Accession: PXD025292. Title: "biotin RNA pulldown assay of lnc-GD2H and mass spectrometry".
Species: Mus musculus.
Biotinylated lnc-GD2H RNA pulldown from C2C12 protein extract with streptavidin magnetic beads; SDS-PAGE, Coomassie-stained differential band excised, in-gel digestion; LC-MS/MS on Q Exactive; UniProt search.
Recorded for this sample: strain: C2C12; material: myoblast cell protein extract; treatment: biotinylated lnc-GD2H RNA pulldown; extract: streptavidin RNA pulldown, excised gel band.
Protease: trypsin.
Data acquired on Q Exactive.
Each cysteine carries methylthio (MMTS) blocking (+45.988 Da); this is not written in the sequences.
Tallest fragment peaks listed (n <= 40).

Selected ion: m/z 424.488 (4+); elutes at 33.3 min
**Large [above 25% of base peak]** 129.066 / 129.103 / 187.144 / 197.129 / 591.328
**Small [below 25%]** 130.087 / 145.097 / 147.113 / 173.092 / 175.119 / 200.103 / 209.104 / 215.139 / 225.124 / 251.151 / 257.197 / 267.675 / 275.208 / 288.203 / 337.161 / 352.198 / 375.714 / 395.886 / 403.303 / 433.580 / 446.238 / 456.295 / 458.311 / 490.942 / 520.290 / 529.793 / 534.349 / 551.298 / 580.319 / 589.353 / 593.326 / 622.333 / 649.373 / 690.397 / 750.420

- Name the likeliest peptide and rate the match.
  (pyro)-QIATLHAQVTDMKKK 99%

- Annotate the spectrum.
  197.13 -> a2, 129.10 -> y1-H2O, 187.14 -> internal-TL-CO, 593.33 -> y10^2+, 267.68 -> y4^2+, 750.42 -> y6, 649.37 -> y5, 251.15 -> internal-LH, 209.10 -> internal-HA, 275.21 -> y2, 147.11 -> y1, 395.89 -> y10^3+, 145.10 -> internal-AT-CO, 257.20 -> y2-H2O, 534.35 -> y4, 225.12 -> b2, 403.30 -> y3, 490.94 -> y13^3+, 433.58 -> y11^3+, 130.09 -> y1-NH3, 173.09 -> internal-AT, 215.14 -> internal-TL, 200.10 -> internal-AQ, 337.16 -> internal-HAQ, 352.20 -> internal-TLH, 375.71 -> y6^2+

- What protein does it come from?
  Myosin-9 (Myh9, Q8VDD5), residues 1358 to 1372.

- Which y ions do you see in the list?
  y1, y2, y3, y4, y5, y6, y10, y11 and y13.